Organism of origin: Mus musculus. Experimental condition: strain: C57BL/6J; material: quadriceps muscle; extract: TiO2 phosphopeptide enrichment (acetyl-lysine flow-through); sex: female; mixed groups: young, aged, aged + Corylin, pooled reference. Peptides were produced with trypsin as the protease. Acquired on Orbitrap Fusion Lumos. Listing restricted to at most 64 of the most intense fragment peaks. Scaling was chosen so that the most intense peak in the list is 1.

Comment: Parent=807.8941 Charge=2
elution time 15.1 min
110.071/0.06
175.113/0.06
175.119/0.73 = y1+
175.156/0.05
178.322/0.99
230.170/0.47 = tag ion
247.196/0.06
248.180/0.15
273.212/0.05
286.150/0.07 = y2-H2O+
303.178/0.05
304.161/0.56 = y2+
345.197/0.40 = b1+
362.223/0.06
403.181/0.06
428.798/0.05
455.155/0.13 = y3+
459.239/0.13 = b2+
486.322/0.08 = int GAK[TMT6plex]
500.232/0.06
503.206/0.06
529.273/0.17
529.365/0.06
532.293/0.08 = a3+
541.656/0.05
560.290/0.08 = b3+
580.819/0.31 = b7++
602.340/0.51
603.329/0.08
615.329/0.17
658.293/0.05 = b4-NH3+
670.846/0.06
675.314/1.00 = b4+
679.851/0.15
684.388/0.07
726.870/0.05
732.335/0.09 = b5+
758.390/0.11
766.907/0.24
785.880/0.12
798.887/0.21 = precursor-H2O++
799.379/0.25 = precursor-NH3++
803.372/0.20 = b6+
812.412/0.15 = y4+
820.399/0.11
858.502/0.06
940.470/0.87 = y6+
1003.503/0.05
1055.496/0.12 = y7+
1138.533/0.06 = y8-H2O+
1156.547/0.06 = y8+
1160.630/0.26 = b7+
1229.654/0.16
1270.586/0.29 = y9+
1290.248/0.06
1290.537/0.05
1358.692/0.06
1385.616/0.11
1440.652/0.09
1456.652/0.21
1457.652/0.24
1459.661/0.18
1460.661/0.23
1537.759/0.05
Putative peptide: [TMT6plex]-DNTDGAK[TMT6plex]C[Trioxidation]ER (confidence 90%)
Modified residues: a TMT 6/10/11-plex tag on the N-terminus, a TMT 6/10/11-plex tag on K7 and trioxidation on C8
Formula: C57[13C]8H109N17[15N]2O26S
Theoretical neutral mass: 1613.7721 Da
Precursor error: +1.0 ppm
Explained intensity: 56%
Bond coverage: 9 of 9
Source protein: Laminin subunit gamma-1 (Lamc1, P02468)
Protein positions: 370-379
Protein's organism: Mus musculus
Measured neutral mass: 1613.774 Da
Order taken from the database: none